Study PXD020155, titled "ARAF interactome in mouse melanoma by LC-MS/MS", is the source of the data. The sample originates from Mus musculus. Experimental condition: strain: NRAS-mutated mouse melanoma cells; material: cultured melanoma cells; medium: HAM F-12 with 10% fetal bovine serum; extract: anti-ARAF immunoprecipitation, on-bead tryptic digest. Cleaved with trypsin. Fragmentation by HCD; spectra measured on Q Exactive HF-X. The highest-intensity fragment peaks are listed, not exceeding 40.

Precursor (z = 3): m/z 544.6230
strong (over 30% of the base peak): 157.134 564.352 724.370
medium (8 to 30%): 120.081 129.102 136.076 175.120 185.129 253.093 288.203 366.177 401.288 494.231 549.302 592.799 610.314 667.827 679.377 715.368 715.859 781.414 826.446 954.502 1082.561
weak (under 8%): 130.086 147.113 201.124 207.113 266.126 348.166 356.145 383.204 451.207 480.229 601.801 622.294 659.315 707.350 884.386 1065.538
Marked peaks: 175.120: y1 +R | 288.203: y2 +I | 401.288: y3 +I | 564.352: y4 +Y | 679.377: y5 +D | 826.446: y6 +F | 954.502: y7 +Q | 1082.561: y8 +Q | 610.314: y9(2+) +H | 667.827: y10(2+) +D | 724.370: y11(2+) +L | 185.129: b2 +AI | 1065.538: y8-17 | 601.801: y9-17(2+) | 659.315: y10-17(2+) | 715.368: y11-18(2+) | 715.859: y11-17(2+) | 157.134: a2 | 253.093: int. DH | 266.126: int. HQ | 366.177: int. LDH | 120.081: F immonium | 136.076: Y immonium
First choice: AILDHQQFDYIIR
Confidence: 99%
Mods: none | Molecular formula: C75H114N20O21 | Theoretical neutral mass: 1630.8467 Da | Share of listed intensity explained: 78% | Cleavages seen: 11 of 12 | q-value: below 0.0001 | Source protein: Myotubularin-related protein 13 (Sbf2, E9PXF8) | Location: 601-613 | Organism: Mus musculus | Stretches of unproven order: A1-I2